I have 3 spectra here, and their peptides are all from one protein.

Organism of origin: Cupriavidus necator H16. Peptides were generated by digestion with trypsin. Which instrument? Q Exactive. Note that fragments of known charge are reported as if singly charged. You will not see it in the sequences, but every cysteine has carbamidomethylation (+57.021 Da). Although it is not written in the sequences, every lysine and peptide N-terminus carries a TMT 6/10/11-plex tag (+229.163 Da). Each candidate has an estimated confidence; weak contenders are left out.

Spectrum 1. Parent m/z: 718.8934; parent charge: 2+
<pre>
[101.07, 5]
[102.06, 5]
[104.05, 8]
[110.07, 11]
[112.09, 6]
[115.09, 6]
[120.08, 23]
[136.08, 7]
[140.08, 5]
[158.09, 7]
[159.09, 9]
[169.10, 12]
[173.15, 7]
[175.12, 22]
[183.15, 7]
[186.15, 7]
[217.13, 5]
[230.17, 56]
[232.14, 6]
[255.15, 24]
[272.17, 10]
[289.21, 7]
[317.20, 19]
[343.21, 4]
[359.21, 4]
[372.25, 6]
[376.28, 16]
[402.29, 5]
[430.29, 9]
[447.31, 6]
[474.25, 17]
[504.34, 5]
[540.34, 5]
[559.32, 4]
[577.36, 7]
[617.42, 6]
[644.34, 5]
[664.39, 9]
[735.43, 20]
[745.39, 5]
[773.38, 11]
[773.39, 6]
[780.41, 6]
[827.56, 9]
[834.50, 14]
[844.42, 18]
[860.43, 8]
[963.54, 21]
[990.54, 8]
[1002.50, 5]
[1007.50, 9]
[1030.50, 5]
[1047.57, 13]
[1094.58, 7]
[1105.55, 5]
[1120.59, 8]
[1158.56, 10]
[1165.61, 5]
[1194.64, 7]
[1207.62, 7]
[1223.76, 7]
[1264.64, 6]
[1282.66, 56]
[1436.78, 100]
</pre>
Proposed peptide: SLFSAVEMAPR (confidence 0.99)
Fragment matches: E immonium = 102.06; M immonium = 104.05; R-NH3 immonium = 112.09; F immonium = 120.08; y1-NH3 = 158.09; y1 = 175.12; intact tag = 230.17; y2-NH3 = 255.15; y2 = 272.17; a1 = 289.21; b1 = 317.20; y3 = 343.21; a2 = 402.29; b2 = 430.29; y4 = 474.25; b3 = 577.36; b4 = 664.39; b5 = 735.43; b6 = 834.50; y8 = 860.43; b7 = 963.54; y9 = 1007.50; b8 = 1094.58; y10 = 1120.59; b9 = 1165.61; precursor = 1436.78

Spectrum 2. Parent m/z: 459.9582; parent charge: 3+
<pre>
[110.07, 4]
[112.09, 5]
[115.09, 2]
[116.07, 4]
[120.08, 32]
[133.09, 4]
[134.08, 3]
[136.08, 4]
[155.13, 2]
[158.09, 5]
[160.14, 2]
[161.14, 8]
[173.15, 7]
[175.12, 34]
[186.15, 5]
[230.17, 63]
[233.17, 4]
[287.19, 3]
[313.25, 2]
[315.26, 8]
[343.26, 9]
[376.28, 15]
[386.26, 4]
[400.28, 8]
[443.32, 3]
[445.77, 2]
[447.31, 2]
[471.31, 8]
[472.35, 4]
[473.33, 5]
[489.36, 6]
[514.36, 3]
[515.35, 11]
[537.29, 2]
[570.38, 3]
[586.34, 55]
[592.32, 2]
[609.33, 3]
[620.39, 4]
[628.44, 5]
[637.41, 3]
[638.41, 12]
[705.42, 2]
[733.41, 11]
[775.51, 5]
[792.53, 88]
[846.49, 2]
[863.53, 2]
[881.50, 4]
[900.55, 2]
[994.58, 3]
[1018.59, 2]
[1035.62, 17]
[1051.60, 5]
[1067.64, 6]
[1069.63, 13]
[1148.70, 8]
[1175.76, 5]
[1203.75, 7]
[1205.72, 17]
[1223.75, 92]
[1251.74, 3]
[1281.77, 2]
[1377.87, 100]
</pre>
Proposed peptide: IGADFLKR (confidence 0.99)
Fragment matches: R-NH3 immonium = 112.09; F immonium = 120.08; y1-NH3 = 158.09; y1 = 175.12; intact tag = 230.17; a1 = 315.26; b1 = 343.26; b2 = 400.28; a3 = 443.32; y5-NH3^2+ = 445.77; b3 = 471.31; y2-NH3 = 515.35; b4 = 586.34; y3-NH3 = 628.44; a5 = 705.42; b5 = 733.41; y4-NH3 = 775.51; y4 = 792.53; b6 = 846.49; y7-NH3 = 1018.59; y7 = 1035.62; a7 = 1175.76; b7 = 1203.75; precursor = 1377.87

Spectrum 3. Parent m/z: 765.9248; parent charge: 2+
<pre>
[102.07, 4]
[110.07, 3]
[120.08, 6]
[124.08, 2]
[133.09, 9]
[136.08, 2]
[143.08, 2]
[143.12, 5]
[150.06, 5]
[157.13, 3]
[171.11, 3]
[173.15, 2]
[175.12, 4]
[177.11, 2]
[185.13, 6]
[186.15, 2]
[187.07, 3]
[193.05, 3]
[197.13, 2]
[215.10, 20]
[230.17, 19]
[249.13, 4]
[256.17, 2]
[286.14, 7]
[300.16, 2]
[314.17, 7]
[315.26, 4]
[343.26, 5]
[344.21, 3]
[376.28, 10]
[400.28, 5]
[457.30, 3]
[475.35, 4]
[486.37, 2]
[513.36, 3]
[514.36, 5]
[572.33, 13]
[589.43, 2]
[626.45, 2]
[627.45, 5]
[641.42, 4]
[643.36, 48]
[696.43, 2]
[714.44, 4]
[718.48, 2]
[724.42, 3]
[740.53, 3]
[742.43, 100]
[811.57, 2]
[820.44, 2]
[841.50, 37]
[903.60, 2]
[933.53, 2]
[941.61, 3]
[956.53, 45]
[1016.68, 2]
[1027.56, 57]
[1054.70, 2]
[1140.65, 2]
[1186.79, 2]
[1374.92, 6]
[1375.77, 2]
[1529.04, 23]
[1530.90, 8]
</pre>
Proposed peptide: NIDAVVDAIAAVM (confidence 0.99)
Fragment matches: internal AA = 143.08; internal AV-CO = 143.12; y1 = 150.06; internal AI-CO = 157.13; internal AV = 171.11; internal AI = 185.13; internal DA = 187.07; internal VD = 215.10; intact tag = 230.17; y2 = 249.13; internal AIA = 256.17; internal DAV = 286.14; internal IDA = 300.16; internal VVD = 314.17; b1 = 344.21; b2 = 457.30; b3 = 572.33; b4 = 643.36; a5 = 714.44; b5-H2O = 724.42; b5 = 742.43; b6 = 841.50; b7 = 956.53; b8 = 1027.56; b9 = 1140.65

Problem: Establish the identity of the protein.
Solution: Aminotransferase (tyrB1, Q0KCH9).

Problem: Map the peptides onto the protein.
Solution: SLFSAVEMAPR (2-12), IGADFLKR (111-118), NIDAVVDAIAAVM (386-398).

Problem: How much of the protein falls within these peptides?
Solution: 8% of the protein: 32 of 398 residues.